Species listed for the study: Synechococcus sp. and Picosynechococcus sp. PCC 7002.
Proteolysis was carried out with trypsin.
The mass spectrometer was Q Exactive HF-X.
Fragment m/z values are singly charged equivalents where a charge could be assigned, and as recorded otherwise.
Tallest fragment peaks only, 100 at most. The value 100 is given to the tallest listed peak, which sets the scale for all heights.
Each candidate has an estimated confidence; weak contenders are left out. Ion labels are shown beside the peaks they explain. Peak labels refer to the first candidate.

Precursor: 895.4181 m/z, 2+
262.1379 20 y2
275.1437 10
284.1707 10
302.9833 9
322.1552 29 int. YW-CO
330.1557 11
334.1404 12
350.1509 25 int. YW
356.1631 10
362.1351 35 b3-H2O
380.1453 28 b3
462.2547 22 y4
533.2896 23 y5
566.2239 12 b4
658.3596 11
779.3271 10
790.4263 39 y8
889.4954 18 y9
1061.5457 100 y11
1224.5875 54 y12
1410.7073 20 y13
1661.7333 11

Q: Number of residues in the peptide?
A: Length: 16 residues.

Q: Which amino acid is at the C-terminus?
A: Lysine [K].

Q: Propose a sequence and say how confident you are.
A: ESYWYGDVGTVASIDK
Confidence: 99%
Alternatives: -

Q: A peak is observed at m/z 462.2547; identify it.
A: m/z 462.2547 is identified as y4, representing the last 4 residues (SIDK), charge 1+.